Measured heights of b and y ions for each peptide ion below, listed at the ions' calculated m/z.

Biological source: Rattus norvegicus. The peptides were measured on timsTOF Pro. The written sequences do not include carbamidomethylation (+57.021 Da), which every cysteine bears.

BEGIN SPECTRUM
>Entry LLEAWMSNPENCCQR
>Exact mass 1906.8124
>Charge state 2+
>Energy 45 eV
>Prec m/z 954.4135
mass/charge;RA;annotation
303.178;90;y2
427.255;45;b4
623.239;38;y4
744.375;40;b6
866.324;7;y6
945.450;65;b8
963.377;51;y7
1077.420;41;y8
1164.452;100;y9
1295.493;54;y10
END SPECTRUM

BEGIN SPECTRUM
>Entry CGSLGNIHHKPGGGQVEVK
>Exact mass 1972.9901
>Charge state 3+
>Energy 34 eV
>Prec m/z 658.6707
mass/charge;RA;annotation
305.091;100;b3
435.738;21;y9++
475.197;11;b5
499.785;72;y10++
552.772;64;b10++
568.315;61;y11++
636.844;74;y12++
658.320;49;b13++
659.372;37;y6
778.918;74;y15++
839.383;22;b8
870.468;65;y9
878.976;76;y17++
914.450;66;b18++
998.563;49;y10
END SPECTRUM

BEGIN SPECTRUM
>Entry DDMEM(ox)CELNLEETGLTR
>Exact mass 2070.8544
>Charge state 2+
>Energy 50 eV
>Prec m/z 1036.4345
mass/charge;RA;annotation
276.167;84;y2
362.102;73;b3
389.251;37;y3
446.272;63;y4
491.144;31;b4
547.320;63;y5
638.180;31;b5
676.362;100;y6
798.210;40;b6
805.405;42;y7
918.489;44;y8
927.253;32;b7
1032.532;7;y9
1040.337;40;b8
1145.616;39;y10
1154.380;21;b9
1267.464;25;b10
1274.659;69;y11
1434.689;7;y12
1581.725;8;y13
END SPECTRUM

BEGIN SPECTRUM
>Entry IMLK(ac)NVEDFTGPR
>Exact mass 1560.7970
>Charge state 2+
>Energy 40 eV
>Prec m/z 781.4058
mass/charge;RA;annotation
245.132;87;b2
329.193;59;y3
358.216;52;b3
430.241;57;y4
528.321;59;b4
577.309;84;y5
642.364;70;b5
692.336;48;y6
741.433;41;b6
821.379;78;y7
870.475;32;b7
920.447;67;y8
985.502;42;b8
1034.490;100;y9
1204.596;44;y10
1233.618;8;b10
1317.680;25;y11
END SPECTRUM